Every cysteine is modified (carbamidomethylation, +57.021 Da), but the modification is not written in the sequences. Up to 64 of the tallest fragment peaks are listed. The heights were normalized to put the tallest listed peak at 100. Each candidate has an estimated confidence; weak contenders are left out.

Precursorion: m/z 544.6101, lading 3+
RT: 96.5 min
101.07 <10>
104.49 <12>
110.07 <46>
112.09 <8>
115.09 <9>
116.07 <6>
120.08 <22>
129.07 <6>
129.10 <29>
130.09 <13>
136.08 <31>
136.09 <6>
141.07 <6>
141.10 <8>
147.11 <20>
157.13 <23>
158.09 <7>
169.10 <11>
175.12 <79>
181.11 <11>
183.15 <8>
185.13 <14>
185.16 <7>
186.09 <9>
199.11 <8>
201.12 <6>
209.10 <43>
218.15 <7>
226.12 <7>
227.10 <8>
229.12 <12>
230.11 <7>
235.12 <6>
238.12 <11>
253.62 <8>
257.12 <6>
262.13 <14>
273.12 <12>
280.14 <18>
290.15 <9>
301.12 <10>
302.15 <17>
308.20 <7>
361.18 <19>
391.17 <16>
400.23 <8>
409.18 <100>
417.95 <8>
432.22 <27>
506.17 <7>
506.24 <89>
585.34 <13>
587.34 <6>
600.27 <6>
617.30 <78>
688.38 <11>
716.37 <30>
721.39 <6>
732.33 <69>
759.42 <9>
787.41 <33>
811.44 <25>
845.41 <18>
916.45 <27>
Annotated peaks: 175.12: y1 +R | 290.15: y2 +D | 361.18: y3 +A | 432.22: y4 +A | 617.30: y6 +GQ | 732.33: y7 +D | 845.41: y8 +L | 916.45: y9 +A | 209.10: b2 +HA | 280.14: b3 +A | 409.18: b4 +E | 506.24: b5 +P | 253.62: b5^2+ | 302.15: b6^2+ +P | 716.37: b7 +L | 787.41: b8 +A | 158.09: y1-NH3 | 273.12: y2-NH3 | 600.27: y6-NH3 | 262.13: b3-H2O | 391.17: b4-H2O | 181.11: a2 | 688.38: a7 | 759.42: a8 | 157.13: LA-CO internal | 185.13: LA internal | 186.09: GQ internal | 199.11: EP-CO internal | 201.12: LD-CO internal | 227.10: EP internal | 229.12: LD internal | 257.12: GQA internal | 301.12: DGQ internal | 308.20: PPL internal | 101.07: immonium Q | 110.07: immonium H | 112.09: immonium R-NH3
Proposed peptides:
* HAAEPPLALDGQAADR, probability 99%
Monoisotopic mass: 1630.8063 Da; Error: +1.3 ppm; Share of listed intensity explained: 75%; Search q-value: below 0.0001; Organism: Bordetella bronchiseptica; Observed mass: 1630.808 Da

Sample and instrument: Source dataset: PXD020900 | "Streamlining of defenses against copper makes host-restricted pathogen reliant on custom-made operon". The specimen is from Bordetella bronchiseptica. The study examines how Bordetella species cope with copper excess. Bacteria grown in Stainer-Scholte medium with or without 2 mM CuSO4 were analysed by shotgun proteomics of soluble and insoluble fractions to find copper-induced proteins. Recorded for this sample: material: cells; medium: Stainer-Scholte medium. The proteins underwent trypsin digestion. Spectra were acquired on Q Exactive.